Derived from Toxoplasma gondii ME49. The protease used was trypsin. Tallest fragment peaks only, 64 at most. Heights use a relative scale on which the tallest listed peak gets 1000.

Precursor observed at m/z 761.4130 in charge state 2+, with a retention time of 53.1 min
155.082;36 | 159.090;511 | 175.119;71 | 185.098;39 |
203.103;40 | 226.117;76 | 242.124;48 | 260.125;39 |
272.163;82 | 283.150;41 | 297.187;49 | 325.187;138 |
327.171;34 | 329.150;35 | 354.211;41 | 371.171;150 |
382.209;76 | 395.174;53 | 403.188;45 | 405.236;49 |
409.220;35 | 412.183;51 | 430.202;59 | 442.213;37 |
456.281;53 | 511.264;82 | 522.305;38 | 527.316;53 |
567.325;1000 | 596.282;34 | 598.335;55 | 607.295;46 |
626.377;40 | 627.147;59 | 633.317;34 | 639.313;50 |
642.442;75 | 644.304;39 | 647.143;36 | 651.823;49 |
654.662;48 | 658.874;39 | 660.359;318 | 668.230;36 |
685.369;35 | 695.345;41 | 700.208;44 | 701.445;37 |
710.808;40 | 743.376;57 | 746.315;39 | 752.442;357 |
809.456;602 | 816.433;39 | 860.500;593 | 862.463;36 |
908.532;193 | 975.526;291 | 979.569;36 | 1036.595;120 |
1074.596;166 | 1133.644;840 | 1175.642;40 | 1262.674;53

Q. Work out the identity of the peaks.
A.
- 175.119: y1
- 752.442: y8
- 809.456: y9
- 405.236: y9²⁺
- 908.532: y10
- 979.569: y11
- 1036.595: y12
- 1133.644: y13
- 567.325: y13²⁺
- 660.359: y14²⁺
- 203.103: b2
- 371.171: b3-H2O
- 596.282: b6-H2O
- 695.345: b7-H2O
- 155.082: int(PG)
- 226.117: int(PGA)
- 325.187: int(PGAV)
- 382.209: int(PGAVG)
- 159.090: immonium W

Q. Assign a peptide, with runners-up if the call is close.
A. TTWPGAVGPGAALAPR
Probability: 0.99

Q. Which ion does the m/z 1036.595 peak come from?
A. m/z 1036.595 corresponds to y12, i.e. the last 12 residues (GAVGPGAALAPR), charge 1+.

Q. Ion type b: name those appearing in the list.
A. b2.

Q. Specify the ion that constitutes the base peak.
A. Ion: y13²⁺. m/z: 567.325. Corresponds to the last 13 residues (PGAVGPGAALAPR), charge 2+.

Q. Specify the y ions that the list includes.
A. y1, y8, y9, y10, y11, y12, y13 and y14.